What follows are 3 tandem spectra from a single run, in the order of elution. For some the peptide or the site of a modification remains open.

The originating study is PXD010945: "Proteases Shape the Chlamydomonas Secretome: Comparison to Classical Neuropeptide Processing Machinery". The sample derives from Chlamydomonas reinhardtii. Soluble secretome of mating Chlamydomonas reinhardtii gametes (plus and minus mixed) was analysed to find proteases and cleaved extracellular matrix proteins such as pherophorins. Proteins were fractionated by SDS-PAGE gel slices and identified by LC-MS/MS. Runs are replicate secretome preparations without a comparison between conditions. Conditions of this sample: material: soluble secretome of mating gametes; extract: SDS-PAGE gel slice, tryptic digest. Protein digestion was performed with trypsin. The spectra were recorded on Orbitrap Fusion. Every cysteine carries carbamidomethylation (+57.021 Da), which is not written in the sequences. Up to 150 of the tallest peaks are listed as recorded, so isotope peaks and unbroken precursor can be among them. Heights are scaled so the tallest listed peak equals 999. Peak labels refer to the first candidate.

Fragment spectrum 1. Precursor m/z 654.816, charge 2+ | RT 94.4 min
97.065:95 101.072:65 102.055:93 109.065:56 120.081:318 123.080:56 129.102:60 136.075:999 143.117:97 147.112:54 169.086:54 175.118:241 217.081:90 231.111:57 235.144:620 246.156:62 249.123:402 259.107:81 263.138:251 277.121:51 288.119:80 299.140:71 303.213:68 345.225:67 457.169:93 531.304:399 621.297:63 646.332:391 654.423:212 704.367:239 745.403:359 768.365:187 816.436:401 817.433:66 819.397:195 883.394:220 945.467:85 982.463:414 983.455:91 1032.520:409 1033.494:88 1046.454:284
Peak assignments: y1 +R (175.118), y2 +A (246.156), y3 +V (345.225), y4 +W (531.304), y5 +D (646.332), y6 +V (745.403), y7 +A (816.436), y8 +E (945.467), y9 +S (1032.520), b2 +EF (277.121), b2-H2O (259.107), a1 (102.055), a2 (249.123), SE internal (217.081), SEA internal (288.119), imm. F (120.081), y7 13C (817.433)
Ranking:
  EFSEAVDWVAR (99%)

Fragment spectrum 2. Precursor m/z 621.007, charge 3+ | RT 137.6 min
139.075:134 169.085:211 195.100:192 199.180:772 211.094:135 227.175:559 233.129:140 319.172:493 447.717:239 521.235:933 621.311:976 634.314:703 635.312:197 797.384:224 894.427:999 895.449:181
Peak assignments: y3 +GSR (319.172), y5 +SD (521.235), y6 +L (634.314), y7 +Y (797.384), y8 +P (894.427), y8^2 (447.717), b2 +LL (227.175), a2 (199.180), y6 13C (635.312)
Ranking:
  LLLTILDANPYLSDGSR (90%)

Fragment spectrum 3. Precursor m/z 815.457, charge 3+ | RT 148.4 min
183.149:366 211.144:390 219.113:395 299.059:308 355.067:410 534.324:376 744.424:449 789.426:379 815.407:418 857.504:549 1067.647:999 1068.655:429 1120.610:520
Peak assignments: y6 (744.424), y7 +I (857.504), y9 +PL (1067.647), y9^2 (534.324), b2 +AF (219.113), b11 (1120.610), PL-CO internal (183.149), PL internal (211.144), y9 13C (1068.655)
Ranking:
  AFLAAAHPDLLQEPLIELLQNK (60%)